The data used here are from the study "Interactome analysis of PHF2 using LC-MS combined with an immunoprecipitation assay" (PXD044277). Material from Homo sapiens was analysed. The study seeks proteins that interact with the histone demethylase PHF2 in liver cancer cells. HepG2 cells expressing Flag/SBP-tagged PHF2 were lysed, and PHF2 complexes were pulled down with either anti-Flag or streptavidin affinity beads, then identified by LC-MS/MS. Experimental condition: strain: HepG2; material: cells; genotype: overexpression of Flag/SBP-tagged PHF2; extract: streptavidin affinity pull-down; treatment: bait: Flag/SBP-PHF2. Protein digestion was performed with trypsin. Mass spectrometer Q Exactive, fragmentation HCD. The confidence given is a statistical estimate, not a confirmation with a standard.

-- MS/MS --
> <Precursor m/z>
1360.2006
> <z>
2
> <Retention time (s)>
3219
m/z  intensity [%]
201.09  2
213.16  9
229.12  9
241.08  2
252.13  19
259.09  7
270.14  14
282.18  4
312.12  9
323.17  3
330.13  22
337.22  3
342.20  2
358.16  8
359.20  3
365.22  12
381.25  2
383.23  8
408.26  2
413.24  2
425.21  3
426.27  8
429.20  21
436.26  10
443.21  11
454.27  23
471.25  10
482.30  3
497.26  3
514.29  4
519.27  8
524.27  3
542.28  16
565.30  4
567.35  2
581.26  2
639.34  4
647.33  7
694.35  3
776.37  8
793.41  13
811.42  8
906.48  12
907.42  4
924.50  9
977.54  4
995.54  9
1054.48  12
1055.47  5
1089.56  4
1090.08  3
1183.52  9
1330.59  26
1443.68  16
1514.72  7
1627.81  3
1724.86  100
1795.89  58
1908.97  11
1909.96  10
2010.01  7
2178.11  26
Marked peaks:
- 519.27: y4
- 647.33: y5
- 776.37: y6
- 907.42: y7
- 1054.48: y8
- 1183.52: y9
- 1330.59: y10
- 1443.68: y11
- 1514.72: y12
- 1627.81: y13
- 1724.86: y14
- 1795.89: y15
- 1908.97: y16
- 2010.01: y17
- 2178.11: y19
- 1089.56: y19^2+
- 213.16: b2
- 342.20: b3
- 471.25: b4
- 542.28: b5
- 639.34: b6
- 811.42: b8
- 924.50: b9
- 995.54: b10
- 524.27: b5-H2O
- 793.41: b8-H2O
- 977.54: b10-H2O
- 514.29: a5
- 201.09: int(EA)
- 229.12: int(VE)
- 241.08: int(EE-H2O)
- 252.13: int(PAT-H2O)
- 259.09: int(EE)
- 270.14: int(PAT)
- 282.18: int(IAP)
- 312.12: int(EEA-H2O)
- 330.13: int(EEA)
- 358.16: int(VEE)
- 383.23: int(PATI)
- 429.20: int(VEEA)
- 454.27: int(PATIA)
Interpretation: IVEEAPATIAPLAIFEFMEQC(cam)AIR
Estimated confidence: 99%
Modifications: carbamidomethylation on C21 | Molecular formula: C123H195N29O36S2 | Backbone bonds with an ion: 19 of 23 | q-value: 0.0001 | Precursor neutral mass: 2718.387 Da